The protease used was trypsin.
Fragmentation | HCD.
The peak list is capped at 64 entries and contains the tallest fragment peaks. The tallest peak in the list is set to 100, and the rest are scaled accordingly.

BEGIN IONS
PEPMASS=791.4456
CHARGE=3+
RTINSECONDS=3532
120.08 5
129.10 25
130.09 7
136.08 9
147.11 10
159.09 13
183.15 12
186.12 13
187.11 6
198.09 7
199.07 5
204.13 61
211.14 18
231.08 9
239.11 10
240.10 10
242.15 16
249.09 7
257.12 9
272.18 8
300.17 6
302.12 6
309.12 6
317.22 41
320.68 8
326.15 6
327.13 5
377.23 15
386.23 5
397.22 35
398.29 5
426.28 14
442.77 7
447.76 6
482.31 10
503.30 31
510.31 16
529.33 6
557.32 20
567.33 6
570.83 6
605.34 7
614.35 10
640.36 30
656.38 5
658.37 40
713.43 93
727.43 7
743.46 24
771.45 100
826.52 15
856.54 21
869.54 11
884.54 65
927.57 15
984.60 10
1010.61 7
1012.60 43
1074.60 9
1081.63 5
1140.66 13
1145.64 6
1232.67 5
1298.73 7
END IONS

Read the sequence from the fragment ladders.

Precursor m/z 791.4456 at 3+ works out to 2371.315 Da neutral mass.

y ions: C-terminus first, starting mass water plus a proton (19.018):
y1 147.11: +128.09 = K
y2 204.13: +57.02 = G
y3 317.22: +113.09 = L/I
y4 503.30: +186.08 = W
y6 713.43: +210.13 = a gap consistent with L/I + P
y7 826.52: +113.09 = L/I
y8 927.57: +101.05 = T
y9 1074.60: +147.03 = M(+15.99)
y10 1145.64: +71.04 = A
y11 1232.67: +87.03 = S
Remaining mass between the last y ion and MH+: 1139.65 = a gap of unknown composition

Starting from a proton (1.007), the b series reads from the N-terminus:
b? 426.28: +425.27 = a gap of unknown composition
b? 557.32: +131.04 = M
b? 658.37: +101.05 = T
b? 771.45: +113.08 = L/I
b? 884.54: +113.09 = L/I
b? 1012.60: +128.06 = Q
b? 1140.66: +128.06 = Q
b? 1298.73: +158.07 = a gap consistent with A + S, or G + T

Result: {425.27}MTLLQQSAM[Oxidation]TL{210.13}WLGK, incomplete where a mass is shown. L stands for leucine or isoleucine, which have the same mass.

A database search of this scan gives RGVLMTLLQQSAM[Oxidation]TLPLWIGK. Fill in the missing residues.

- RGVL: calculated 425.275, observed 425.27
- PL: calculated 210.137, observed 210.13
Total: 2371.312 Da calculated, 2371.315 Da from the precursor.

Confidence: near certain, 99%
Annotation:
b7	771.45
y6	713.43
b8	884.54
y2	204.13
b9	1012.60
y3	317.22
b6	658.37
internal PLW	397.22
y4	503.30
b6-H2O	640.36
y1-H2O	129.10
a7	743.46
a8	856.54
b5	557.32
internal LP	211.14
internal LPLW	510.31
internal LQ	242.15
y8	927.57
b7-H2O++	377.23
y7	826.52
b4	426.28
y2-H2O	186.12
b10	1140.66
Imm-W	159.09
internal LP-CO	183.15
b11++	614.35
a9	984.60
y1	147.11
internal M[Oxidation]T-H2O	231.08
y9	1074.60
internal QQ	257.12
internal LW-CO	272.18
b6-H2O++	320.68
internal M[Oxidation]T	249.09
b8++	442.77
b12	1298.73
y1-NH3	130.09
y9-CH4SO	1010.61
b11-H2O++	605.34
y2-NH3	187.11
internal PLWIG	567.33
y10	1145.64
internal LW	300.17
b10++	570.83
a5	529.33
y11	1232.67
b7++	386.23
a4	398.29